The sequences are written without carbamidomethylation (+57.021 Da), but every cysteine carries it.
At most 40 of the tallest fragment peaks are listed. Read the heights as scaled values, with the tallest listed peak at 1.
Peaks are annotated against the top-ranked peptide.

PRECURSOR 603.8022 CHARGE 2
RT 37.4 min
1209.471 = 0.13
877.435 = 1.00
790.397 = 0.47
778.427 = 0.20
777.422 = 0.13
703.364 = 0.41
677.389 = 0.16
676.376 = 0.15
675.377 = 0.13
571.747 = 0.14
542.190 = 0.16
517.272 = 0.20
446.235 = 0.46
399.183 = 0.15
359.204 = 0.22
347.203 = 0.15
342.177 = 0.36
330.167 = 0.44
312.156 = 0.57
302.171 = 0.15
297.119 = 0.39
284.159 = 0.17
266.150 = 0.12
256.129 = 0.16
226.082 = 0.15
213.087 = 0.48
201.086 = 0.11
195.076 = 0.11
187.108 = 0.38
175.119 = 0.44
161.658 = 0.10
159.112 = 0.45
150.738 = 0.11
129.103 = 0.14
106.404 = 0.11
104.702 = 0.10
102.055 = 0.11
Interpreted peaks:
- y9, 877.435
- b3-H2O, 312.156
- b2-H2O, 213.087
- y8, 790.397
- y4, 446.235
- internal SV-CO, 159.112
- y1, 175.119
- b3, 330.167
- y7, 703.364
- internal SV, 187.108
- y3-NH3, 342.177
- y3, 359.204
- y5, 517.272
- internal ASP, 256.129
- a3, 302.171
- b4-H2O, 399.183
Assignment: [+42.0106]-TSVSSVSASPSR
ID confidence: 0.99
PTMs: acetylation on the N-terminus
Mass error: +0.9 ppm
Explained intensity: 67%
Species: Homo sapiens
Precursor neutral mass: 1205.590 Da

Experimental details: Organism of origin: Homo sapiens. Recorded for this sample: run type: fraction series; material: post-mortem brain tissue; clinical group: dementia; fraction: ERLIC fraction 10. The digestion used trypsin. Fragmentation = HCD.